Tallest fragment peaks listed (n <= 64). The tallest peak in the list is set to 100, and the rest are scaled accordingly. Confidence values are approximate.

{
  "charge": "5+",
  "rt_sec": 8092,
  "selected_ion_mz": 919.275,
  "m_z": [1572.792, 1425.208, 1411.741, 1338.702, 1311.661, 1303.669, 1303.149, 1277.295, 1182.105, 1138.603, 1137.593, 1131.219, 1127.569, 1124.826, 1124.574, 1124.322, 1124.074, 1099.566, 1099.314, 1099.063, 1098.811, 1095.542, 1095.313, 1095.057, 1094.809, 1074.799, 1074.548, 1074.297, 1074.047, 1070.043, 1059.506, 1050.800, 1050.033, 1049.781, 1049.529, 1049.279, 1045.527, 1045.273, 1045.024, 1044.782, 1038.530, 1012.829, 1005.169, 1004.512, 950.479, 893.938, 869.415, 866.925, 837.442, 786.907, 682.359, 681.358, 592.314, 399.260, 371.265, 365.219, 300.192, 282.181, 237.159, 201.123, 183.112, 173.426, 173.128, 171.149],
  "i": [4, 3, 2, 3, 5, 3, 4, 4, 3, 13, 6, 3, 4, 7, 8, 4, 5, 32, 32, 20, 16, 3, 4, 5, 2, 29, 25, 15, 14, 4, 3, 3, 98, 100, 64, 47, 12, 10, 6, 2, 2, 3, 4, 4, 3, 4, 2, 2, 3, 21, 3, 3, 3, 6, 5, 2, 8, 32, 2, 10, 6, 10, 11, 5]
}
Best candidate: VTVVPIRPNVQTNYYNENKLNEYGLTPPKNWDELLDFAK
Probability correct: 90%
Molecular formula: C210H319N53O63; Monoisotopic mass: 4591.3387 Da; Bonds covered: 10 of 38; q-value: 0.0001; Source protein: ABC transporter, solute-binding protein (CLOSTASPAR_01591, C0CX70); Position in protein: 110-148; Taxon: [Clostridium] asparagiforme; Measured neutral mass: 4591.339 Da
Identified fragments: a2+ = 173.128, y3++ = 183.112, b2+ = 201.123, b3-H2O+ = 282.181, b3+ = 300.192, y3+ = 365.219, a4+ = 371.265, b4+ = 399.260, y13++ = 786.907, y14++ = 837.442, y8+ = 950.479, y25+++ = 1004.512, y20++ = 1182.105, y22++ = 1303.149, y13+ = 1572.792

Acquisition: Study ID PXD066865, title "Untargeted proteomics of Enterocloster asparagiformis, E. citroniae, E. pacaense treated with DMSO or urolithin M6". Recorded for this sample: material: cell lysate; treatment: vehicle (DMSO); time: 4 h. The protease used was trypsin. Spectrometer: Orbitrap Fusion.